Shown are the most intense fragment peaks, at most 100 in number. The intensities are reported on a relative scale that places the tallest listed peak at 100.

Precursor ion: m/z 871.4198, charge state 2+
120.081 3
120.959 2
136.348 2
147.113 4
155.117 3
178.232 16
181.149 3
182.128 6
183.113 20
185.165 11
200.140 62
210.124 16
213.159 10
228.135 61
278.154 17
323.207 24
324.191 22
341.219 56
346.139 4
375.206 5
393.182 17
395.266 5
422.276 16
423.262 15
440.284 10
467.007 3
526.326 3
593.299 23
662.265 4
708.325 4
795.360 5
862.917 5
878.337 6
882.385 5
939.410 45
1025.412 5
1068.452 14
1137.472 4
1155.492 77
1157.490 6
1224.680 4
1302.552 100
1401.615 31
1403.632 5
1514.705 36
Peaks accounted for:
120.081 → immonium F
147.113 → y1
185.165 → internal VL-28
200.140 → a2
210.124 → b2-18
213.159 → internal VL
228.135 → b2
278.154 → y2
323.207 → b3-18
324.191 → b3-17
341.219 → b3
393.182 → y3
422.276 → b4-18
423.262 → b4-17
440.284 → b4
593.299 → y5
708.325 → y6
795.360 → y7
862.917 → precursor-17^2
882.385 → y8
939.410 → y9
1068.452 → y10
1137.472 → y11-18
1155.492 → y11
1302.552 → y12
1401.615 → y13
1514.705 → y14
Matches: {"QVLVFSEGSSDSIDMK": "confident, 99%"}
Mods: none | Chemical formula: C74H120N18O28S | Theoretical neutral mass: 1740.8240 Da | Mass error: +0.6 ppm | Bond coverage: 13 of 15 | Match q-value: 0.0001 | Residues whose order the peaks leave open: Q1-V2, S12-I13

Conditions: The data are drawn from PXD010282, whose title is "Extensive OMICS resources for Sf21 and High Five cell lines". The study covers Spodoptera frugiperda and Trichoplusia ni. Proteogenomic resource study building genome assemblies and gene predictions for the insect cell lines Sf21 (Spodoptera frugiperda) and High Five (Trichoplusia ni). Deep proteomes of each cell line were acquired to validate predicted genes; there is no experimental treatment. Sample details: strain: High Five; material: cells; extract: tryptic peptides, high pH reversed-phase prefractionated; method: MaxQuant Andromeda peak list, HCD FTMS. Protease for the digest: trypsin. Fragment m/z values are singly charged equivalents where a charge could be assigned, and as recorded otherwise.